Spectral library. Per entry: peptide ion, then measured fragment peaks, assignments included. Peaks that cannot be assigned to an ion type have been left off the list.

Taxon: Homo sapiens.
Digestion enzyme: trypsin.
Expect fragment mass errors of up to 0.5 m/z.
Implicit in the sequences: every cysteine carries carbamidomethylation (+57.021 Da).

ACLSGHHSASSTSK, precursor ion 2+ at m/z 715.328
• 706.57 100 <parent-H2O++>
• 600.02 34 <y12++>
• 804.42 30 <y8>
• 667.41 23 <y7>
• 402.71 21 <y8++>
• 598.43 20 <a6>
• 1085.59 18 <y11>
• 1196.59 17 <b12>
• 234.17 15 <y2>
• 998.56 13 <y10>
• 1198.69 13 <y12>
• 941.44 13 <y9>
• 590.91 12 <y12-H2O++>
• 432.26 11 <b4>
• 504.77 10 <b10++>
• 921.54 10 <b9>
• 763.37 9 <b7>
• 999.72 8 <y10 iso1>
• 495.71 8 <b10-H2O++>
• 534.36 8 <y11-H2O++>
Confidence: firm, 99%

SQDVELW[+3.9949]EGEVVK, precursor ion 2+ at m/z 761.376
• 850.33 100 <y7>
• 1092.51 79 <y9>
• 1375.52 44 <b12>
• 1191.54 39 <y10>
• 672.55 39 <b6>
• 963.58 38 <y8>
• 531.37 36 <y5>
• 660.39 34 <y6>
• 1306.81 33 <y11>
• 991.67 26 <b8>
• 430.38 21 <b4>
• 862.57 20 <b7>
• 559.13 17 <b5>
• 1030.52 13 <b9-H2O>
• 412.27 13 <b4-H2O>
• 1177.61 12 <b10>
Confidence: good, 90%